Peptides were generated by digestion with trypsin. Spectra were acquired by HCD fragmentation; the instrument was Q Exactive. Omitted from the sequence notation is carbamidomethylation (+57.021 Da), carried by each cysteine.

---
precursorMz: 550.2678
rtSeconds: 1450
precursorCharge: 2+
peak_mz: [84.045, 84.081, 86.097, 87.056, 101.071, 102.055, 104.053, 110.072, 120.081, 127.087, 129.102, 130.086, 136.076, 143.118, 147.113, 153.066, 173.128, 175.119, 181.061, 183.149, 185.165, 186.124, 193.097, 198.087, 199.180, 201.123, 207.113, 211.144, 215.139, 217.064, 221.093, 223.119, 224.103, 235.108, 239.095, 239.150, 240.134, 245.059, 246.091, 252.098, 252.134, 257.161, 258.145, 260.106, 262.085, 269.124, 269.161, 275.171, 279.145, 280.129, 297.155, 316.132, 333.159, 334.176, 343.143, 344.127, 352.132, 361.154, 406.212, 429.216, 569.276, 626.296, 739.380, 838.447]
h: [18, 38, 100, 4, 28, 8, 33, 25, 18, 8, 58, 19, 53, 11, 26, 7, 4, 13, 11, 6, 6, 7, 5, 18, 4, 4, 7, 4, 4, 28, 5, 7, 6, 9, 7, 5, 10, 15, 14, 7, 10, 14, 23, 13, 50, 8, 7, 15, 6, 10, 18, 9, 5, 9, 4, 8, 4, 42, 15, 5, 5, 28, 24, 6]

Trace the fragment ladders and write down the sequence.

For precursor m/z 550.2678 and charge 2+: neutral mass 1098.521 Da.

y ions in order from the C-terminus, measured from water plus a proton (19.018):
y1 147.113: +128.095 = K
y2 275.171: +128.058 = Q
y3 406.212: +131.041 = M
y4 569.276: +163.064 = Y
y5 626.296: +57.020 = G
y6 739.380: +113.084 = L/I
y7 838.447: +99.067 = V
From the last y ion up to MH+: 261.08 = a gap, perhaps C(+57.02) + T, or M(+15.99) + N

b ions in order from the N-terminus, measured from a proton (1.007):
b2 262.085: +261.078 = a gap, perhaps C(+57.02) + T, or M(+15.99) + N
b3 361.154: +99.069 = V

Together the steps give [261.078]VLGYMQK, with each open stretch written as its mass. Leu and Ile weigh the same, so both are written L.

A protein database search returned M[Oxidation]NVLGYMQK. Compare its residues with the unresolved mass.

261.078: M[Oxidation]N, 261.078 by calculation
Calculated mass 1098.520 Da; observed 1098.521 Da.

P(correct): 99%
Fragment matches: 86.097 imm. L/I; 129.102 y1-H2O; 136.076 imm. Y; 262.085 b2; 361.154 b3; 84.081 imm. K-NH3; 104.053 imm. M; 626.296 y5; 101.071 imm. Q; 147.113 y1; 739.380 y6; 258.145 y2-NH3; 130.086 y1-NH3; 84.045 imm. Q-NH3; 198.087 b2-CH4SO; 297.155 b3-CH4SO; 406.212 y3; 275.171 y2; 245.059 b2-NH3; 257.161 y2-H2O; 260.106 int(MQ); 334.176 int(LGY); 344.127 b3-NH3; 838.447 y7; 333.159 a3; 221.093 int(GY); 569.276 y4; 193.097 int(GY-CO); 87.056 imm. N; 352.132 int(GYM); 343.143 b3-H2O